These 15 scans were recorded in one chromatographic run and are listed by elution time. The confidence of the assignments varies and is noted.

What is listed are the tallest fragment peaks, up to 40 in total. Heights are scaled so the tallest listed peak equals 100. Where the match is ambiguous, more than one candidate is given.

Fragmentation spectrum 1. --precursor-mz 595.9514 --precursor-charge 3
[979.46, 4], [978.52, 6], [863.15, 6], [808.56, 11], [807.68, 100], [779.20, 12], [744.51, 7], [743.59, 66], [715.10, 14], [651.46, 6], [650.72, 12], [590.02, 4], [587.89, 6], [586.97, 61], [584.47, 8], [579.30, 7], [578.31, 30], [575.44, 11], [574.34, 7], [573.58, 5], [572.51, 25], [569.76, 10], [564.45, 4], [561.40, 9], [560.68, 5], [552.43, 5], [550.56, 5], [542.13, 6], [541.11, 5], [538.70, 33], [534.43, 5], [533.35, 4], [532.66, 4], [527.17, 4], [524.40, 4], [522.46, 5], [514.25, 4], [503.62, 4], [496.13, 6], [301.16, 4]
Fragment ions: b4 = 301.16; y4 = 514.25; y15+++ = 538.70; y16+++ = 572.51; y10++ = 586.97; y11++ = 650.72; y12++ = 715.10; y13++ = 743.59; y14++ = 779.20; y15++ = 807.68
Proposed sequence: ATGAGQQDQ(deam)AEVDPNKR
Confidence: weak
Alternative assignments: ATGAGQQ(deam)DQAEVDPNKR, very weak; ATGAGQQDQAEVDPN(deam)KR, very weak; ATGAGQ(deam)QDQAEVDPNKR, very weak
Protein: Dihydrolipoyllysine-residue acetyltransferase component of pyruvate dehydrogenase complex (pdhC, P21883)
Protein positions: 123-139

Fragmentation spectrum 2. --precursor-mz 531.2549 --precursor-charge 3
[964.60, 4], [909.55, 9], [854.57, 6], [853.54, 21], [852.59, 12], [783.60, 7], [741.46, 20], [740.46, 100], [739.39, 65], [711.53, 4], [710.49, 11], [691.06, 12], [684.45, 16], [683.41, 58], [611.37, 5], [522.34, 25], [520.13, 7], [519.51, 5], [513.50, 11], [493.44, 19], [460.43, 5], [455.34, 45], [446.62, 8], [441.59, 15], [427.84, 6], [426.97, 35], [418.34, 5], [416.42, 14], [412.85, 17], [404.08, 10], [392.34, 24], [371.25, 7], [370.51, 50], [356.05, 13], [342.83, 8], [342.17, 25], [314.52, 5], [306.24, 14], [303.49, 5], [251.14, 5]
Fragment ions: -
Proposed sequence: none found

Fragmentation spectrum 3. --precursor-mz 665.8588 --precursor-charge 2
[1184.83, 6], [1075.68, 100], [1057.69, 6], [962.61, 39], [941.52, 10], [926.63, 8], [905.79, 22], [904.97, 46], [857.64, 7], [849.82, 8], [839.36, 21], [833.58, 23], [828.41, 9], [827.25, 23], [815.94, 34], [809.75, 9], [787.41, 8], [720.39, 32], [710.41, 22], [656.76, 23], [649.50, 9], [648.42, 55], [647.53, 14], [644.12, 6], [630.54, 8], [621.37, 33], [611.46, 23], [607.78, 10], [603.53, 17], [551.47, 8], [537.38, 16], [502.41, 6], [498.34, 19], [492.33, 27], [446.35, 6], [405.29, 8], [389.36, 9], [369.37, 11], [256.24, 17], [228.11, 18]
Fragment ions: a2 = 228.11; b2 = 256.24; b3 = 369.37; y3 = 405.29; y4 = 492.33; b4 = 498.34; b5 = 611.46; y5 = 621.37; parent-H2O++ = 656.76; b6 = 710.41; y6 = 720.39; y7 = 833.58; b8 = 926.63; y8 = 962.61; y9-H2O = 1057.69; y9 = 1075.68; b10 = 1184.83
Proposed sequence: (cam)-VVIELVESEEK
Confidence: moderate

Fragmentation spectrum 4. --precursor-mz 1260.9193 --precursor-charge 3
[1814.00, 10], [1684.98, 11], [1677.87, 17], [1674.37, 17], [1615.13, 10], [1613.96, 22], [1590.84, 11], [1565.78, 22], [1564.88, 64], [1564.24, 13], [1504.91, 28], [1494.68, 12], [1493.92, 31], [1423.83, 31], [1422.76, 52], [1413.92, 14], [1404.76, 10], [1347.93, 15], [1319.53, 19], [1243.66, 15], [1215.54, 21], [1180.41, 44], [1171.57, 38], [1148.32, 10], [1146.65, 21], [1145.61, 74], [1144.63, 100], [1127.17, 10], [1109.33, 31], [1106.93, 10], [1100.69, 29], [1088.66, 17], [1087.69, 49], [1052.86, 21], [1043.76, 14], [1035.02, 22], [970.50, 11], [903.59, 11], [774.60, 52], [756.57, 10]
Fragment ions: y6-H2O = 756.57; y6 = 774.60; y7 = 903.59; b21-H2O++ = 1043.76; b21++ = 1052.86; y9 = 1087.69; y9 M+1 = 1088.66; b22++ = 1109.33; y10 = 1144.63; y10 M+1 = 1145.61; b24++ = 1180.41; b12 = 1215.54; b26++ = 1319.53; b27++ = 1347.93; y12-H2O = 1404.76; b14 = 1413.92; y12 = 1422.76; y12 M+1 = 1423.83; y13 = 1493.92; y14 = 1564.88; y14 M+1 = 1565.78; b16 = 1613.96; b16 M+1 = 1615.13; y15 = 1677.87; b17 = 1684.98
Proposed sequence: AMTNLASHSTSNPTSIAQYGAIAAYN(deam)GPSEPLEEMR
Confidence: moderate

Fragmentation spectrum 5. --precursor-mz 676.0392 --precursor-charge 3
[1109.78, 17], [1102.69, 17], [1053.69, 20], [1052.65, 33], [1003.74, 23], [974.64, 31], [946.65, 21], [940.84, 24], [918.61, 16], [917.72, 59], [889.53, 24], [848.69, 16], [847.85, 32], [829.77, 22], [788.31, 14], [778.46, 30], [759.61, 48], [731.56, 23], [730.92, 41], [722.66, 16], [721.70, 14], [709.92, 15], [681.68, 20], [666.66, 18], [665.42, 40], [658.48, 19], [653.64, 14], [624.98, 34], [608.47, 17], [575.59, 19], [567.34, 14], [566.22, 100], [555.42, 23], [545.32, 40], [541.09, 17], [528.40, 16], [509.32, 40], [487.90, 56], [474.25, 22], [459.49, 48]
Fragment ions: y9++ = 459.49; y5 = 509.32; y10++ = 541.09; b9++ = 555.42; y6 = 608.47; b11++ = 653.64; b12++ = 709.92; y7 = 721.70; b13++ = 759.61; b14++ = 788.31; y9 = 917.72; y9 M+1 = 918.61; b17++ = 940.84; b8 = 946.65; b9 = 1109.78
Proposed sequence: (cam)-KGTLNVEFYPVLVGSAFK
Confidence: very weak
Alternative assignments: KGTLNVEFYPVLVGSAFK(cam), very weak

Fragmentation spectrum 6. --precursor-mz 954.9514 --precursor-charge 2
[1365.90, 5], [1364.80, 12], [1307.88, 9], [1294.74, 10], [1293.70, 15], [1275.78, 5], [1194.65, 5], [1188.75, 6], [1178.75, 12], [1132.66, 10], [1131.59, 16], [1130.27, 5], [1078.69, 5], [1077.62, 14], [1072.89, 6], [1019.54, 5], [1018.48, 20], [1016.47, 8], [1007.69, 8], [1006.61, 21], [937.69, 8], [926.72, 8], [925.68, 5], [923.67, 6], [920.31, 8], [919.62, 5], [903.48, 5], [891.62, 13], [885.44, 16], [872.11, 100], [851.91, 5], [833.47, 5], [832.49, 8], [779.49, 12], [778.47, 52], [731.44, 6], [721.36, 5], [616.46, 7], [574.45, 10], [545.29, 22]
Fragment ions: b5 = 545.29; y5 = 574.45; b6 = 616.46; y6 = 721.36; b7 = 731.44; y7 = 778.47; y7 M+1 = 779.49; b8 = 832.49; b8 M+1 = 833.47; b9-H2O = 885.44; y8 = 891.62; b9 = 903.48; y9 = 1006.61; y9 M+1 = 1007.69; b10 = 1018.48; b10 M+1 = 1019.54; y10 = 1077.62; y10 M+1 = 1078.69; b11 = 1131.59; b11 M+1 = 1132.66; y11 = 1178.75; b12 = 1188.75; y12-H2O = 1275.78; y12 = 1293.70; y12 M+1 = 1294.74; y13 = 1364.80; y13 M+1 = 1365.90
Proposed sequence: (+26)-FADNAADTADIGFDAQLK
Confidence: strong
Protein: Flagellin (hag, P02968)
Protein positions: 202-219

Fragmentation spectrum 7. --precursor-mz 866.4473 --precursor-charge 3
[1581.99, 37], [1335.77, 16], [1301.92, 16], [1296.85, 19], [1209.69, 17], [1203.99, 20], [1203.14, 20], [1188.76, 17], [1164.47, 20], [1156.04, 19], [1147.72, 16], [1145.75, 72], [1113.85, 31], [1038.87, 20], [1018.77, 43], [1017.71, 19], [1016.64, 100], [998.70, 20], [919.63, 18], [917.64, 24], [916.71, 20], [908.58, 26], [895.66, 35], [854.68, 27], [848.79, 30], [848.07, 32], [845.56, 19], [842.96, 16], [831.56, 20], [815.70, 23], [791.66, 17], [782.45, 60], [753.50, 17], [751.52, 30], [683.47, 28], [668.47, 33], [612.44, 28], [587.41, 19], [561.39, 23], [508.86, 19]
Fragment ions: y8++ = 508.86; y4 = 561.39; b6 = 612.44; b14-H2O++ = 668.47; b7 = 683.47; b8 = 782.45; b16++ = 791.66; y15-H2O++ = 842.96; b9 = 895.66; y16++ = 908.58; y7 = 919.63; y8-H2O = 998.70; y8 = 1016.64; y8 M+1 = 1017.71; y9 = 1145.75; b23-H2O++ = 1203.14; b12 = 1209.69; b13 = 1296.85; y11 = 1301.92; b14-H2O = 1335.77; b16 = 1581.99
Proposed sequence: (cam)-VLDGAVAVLDAQSGVEPQTETVWR
Confidence: moderate

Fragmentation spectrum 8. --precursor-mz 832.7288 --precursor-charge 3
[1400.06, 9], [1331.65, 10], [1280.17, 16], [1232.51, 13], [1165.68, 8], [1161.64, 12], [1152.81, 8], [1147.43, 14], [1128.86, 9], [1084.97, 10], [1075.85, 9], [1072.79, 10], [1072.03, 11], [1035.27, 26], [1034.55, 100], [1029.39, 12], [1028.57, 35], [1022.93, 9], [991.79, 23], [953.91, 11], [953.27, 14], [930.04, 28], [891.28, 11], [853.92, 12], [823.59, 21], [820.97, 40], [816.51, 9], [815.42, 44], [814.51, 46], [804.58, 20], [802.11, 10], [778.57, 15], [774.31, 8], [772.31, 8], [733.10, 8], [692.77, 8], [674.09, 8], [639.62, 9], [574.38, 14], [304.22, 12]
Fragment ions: y10-H2O++ = 574.38; y6 = 778.57; b20-H2O++ = 1152.81; b20++ = 1161.64; y10 = 1165.68; b10 = 1232.51; b11 = 1331.65
Proposed sequence: FYTEEGNYDIVGNN(deam)TPVFFIR
Confidence: very weak
Alternative assignments: FYTEEGNYDIVGN(deam)NTPVFFIR, very weak

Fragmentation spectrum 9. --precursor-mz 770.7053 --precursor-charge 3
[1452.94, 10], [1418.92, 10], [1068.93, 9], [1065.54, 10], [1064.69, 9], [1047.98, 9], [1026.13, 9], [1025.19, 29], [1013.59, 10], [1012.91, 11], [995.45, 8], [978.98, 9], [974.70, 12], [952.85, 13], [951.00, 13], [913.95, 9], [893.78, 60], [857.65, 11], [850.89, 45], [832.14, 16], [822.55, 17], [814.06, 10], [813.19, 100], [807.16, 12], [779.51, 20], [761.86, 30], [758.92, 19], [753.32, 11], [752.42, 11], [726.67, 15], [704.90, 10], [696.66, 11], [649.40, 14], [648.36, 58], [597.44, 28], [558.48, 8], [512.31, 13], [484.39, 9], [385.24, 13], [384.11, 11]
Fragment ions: b3 = 385.24; b4 = 484.39; b9++ = 558.48; b5 = 597.44; y6 = 648.36; y6 M+1 = 649.40; y7 = 779.51; b14++ = 832.14; y15++ = 857.65; y16++ = 913.95; b17++ = 974.70; y18++ = 1012.91; b18++ = 1025.19; y10 = 1064.69
Proposed sequence: (cam)-VEVVIPEEYMGDIMGDITSR
Confidence: very weak

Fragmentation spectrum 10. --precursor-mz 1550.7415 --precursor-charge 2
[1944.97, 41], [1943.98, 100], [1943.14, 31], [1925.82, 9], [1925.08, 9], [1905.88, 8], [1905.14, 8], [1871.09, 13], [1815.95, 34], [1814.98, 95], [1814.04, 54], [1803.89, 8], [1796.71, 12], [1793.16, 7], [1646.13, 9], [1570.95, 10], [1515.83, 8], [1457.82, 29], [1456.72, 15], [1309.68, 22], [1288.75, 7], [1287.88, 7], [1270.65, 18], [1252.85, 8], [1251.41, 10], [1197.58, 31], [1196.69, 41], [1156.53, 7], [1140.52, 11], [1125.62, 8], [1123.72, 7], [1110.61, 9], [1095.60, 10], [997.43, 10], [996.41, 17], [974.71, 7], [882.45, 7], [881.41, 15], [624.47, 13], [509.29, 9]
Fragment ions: y4 = 509.29; y5 = 624.47; y7 = 881.41; y7 M+1 = 882.45; y8 = 996.41; y8 M+1 = 997.43; b11-H2O = 1140.52; y10 = 1196.69; y10 M+1 = 1197.58; b12-NH3 = 1270.65; b12 = 1287.88; y11 = 1309.68; y12 = 1456.72; y15 = 1814.04; b17 = 1905.14; y16-H2O = 1925.08; y16-NH3 = 1925.82; y16 = 1943.14
Proposed sequence: GNQDSISLETIEPFLFLSIDQEN(deam)GNYR
Confidence: moderate

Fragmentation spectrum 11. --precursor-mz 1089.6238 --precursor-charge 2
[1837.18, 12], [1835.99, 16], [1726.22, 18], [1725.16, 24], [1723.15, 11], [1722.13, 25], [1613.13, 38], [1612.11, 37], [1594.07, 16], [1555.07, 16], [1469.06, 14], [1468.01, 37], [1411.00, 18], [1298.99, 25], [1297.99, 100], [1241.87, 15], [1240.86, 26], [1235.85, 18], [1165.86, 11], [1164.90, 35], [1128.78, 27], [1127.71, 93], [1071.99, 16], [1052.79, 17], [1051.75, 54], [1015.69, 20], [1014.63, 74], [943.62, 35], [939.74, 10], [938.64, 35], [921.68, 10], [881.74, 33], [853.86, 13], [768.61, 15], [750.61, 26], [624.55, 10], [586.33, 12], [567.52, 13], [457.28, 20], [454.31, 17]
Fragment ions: b4 = 454.31; y4 = 457.28; b5 = 567.52; y5 = 586.33; b6 = 624.55; b8-H2O = 750.61; b8 = 768.61; b9 = 881.74; b10 = 938.64; b10 M+1 = 939.74; y8 = 943.62; y9 = 1014.63; y9 M+1 = 1015.69; b11 = 1051.75; b11 M+1 = 1052.79; y10 = 1127.71; y10 M+1 = 1128.78; b12 = 1164.90; b12 M+1 = 1165.86; b13 = 1235.85; y11 = 1240.86; y11 M+1 = 1241.87; y12 = 1297.99; y12 M+1 = 1298.99; y13 = 1411.00; y14 = 1468.01; y14 M+1 = 1469.06; y15 = 1555.07; y16-H2O = 1594.07; y16 = 1612.11; y16 M+1 = 1613.13; b17 = 1722.13; b17 M+1 = 1723.15; y17 = 1725.16; y17 M+1 = 1726.22; b18 = 1835.99; b18 M+1 = 1837.18
Proposed sequence: (cam)-IGLILGSGLGILADEIENPVK
Confidence: moderate

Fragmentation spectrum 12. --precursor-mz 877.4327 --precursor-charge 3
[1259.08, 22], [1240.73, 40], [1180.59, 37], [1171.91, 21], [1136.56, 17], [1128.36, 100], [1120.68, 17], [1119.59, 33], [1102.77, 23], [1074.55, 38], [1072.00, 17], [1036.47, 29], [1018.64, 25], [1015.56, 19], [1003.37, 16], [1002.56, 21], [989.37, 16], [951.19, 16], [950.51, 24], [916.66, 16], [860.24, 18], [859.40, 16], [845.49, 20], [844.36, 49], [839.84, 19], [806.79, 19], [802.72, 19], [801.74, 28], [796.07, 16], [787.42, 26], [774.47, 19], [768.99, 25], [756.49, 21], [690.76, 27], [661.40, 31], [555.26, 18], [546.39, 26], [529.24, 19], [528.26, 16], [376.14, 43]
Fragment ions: y3 = 376.14; y5 = 546.39; b5 = 555.26; y6 = 661.40; b14++ or y7-H2O = 756.49; y7 = 774.47; y9 = 1018.64; b20++ = 1072.00; y20++ = 1102.77; y10 = 1119.59; y10 M+1 = 1120.68; b21++ = 1128.36; b22++ = 1171.91; b11 = 1240.73
Proposed sequence: (+26)-ATDLQSIQDEISALTDEIDGISNR
Confidence: very weak

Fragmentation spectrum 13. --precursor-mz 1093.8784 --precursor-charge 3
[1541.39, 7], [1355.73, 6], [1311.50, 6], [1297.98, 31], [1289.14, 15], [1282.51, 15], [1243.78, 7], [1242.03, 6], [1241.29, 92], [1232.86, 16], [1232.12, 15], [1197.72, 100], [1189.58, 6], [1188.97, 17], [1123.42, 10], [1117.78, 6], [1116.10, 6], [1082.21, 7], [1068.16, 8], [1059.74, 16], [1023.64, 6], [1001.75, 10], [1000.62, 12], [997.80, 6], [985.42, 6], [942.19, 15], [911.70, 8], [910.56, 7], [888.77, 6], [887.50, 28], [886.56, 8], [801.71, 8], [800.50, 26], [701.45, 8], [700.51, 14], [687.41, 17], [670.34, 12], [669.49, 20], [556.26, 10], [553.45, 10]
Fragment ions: y5 = 553.45; b4-H2O = 556.26; b5-H2O = 669.49; b5 = 687.41; y6 = 700.51; y6 M+1 = 701.45; b6 = 800.50; y8 = 886.56; b7 = 887.50; b18-H2O++ = 910.56; y9 = 1000.62; y9 M+1 = 1001.75; b23-H2O++ or y24-NH3++ = 1188.97
Proposed sequence: (+26)-LFWTLLSPNGGGEPTGALAEEINSVFGSFDK
Confidence: weak

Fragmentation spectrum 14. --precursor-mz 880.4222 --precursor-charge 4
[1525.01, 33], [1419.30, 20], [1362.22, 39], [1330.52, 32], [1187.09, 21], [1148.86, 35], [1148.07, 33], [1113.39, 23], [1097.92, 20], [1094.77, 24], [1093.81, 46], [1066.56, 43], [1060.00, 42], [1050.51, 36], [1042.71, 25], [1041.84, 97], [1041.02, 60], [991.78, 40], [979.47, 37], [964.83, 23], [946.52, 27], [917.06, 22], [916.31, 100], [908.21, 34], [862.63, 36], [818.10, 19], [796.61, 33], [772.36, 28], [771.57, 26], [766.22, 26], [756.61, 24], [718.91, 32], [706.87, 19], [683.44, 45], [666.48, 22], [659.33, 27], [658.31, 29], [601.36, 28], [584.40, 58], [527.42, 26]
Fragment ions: y5 = 527.42; y6 = 584.40; b10++ = 601.36; y7 = 683.44; y8 = 796.61; b17++ = 964.83; b11 = 1330.52; b24++ = 1362.22; b28++ = 1525.01
Proposed sequence: GQFGHVWIEFEPN(deam)EEGAGFEFENAIVGGVVPR
Confidence: weak
Alternative assignments: GQFGHVWIEFEPNEEGAGFEFEN(deam)AIVGGVVPR, very weak

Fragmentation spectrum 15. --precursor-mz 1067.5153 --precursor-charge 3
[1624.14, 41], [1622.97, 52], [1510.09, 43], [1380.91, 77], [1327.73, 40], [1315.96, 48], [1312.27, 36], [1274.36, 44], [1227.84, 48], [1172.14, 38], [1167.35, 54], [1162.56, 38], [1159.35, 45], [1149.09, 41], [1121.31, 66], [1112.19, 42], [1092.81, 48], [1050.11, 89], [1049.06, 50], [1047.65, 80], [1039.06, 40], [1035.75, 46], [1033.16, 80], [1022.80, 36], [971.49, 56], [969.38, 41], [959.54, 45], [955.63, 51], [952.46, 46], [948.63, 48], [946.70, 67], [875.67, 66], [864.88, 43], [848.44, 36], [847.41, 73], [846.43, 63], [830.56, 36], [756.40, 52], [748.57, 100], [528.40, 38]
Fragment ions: y7 = 748.57; y8 or b16++ = 847.41; y10 = 1047.65; y24++ = 1227.84; b15 = 1622.97; b15 M+1 = 1624.14
Proposed sequence: FLEADIGITGC(cam)NFAIADTGSVSLVTNEGN(deam)GR via the M+1 peak
Confidence: weak
Alternative assignments: FLEADIGITGC(cam)NFAIADTGSVSLVTN(deam)EGNGR via the M+1 peak, very weak

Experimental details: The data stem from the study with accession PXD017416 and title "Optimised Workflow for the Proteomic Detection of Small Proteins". The sample analysed here came from Bacillus subtilis subsp. subtilis str. 168. It compares small protein enrichment on small-pore solid phase material, alternative proteases to trypsin (Lys-C, Arg-C, chymotrypsin) and a proteogenomic search database, and applies the protocol to cells grown under 14 conditions. enzyme=trypsin. Fragmentation mode: CID. Fragment m/z values are accurate only to about 0.5.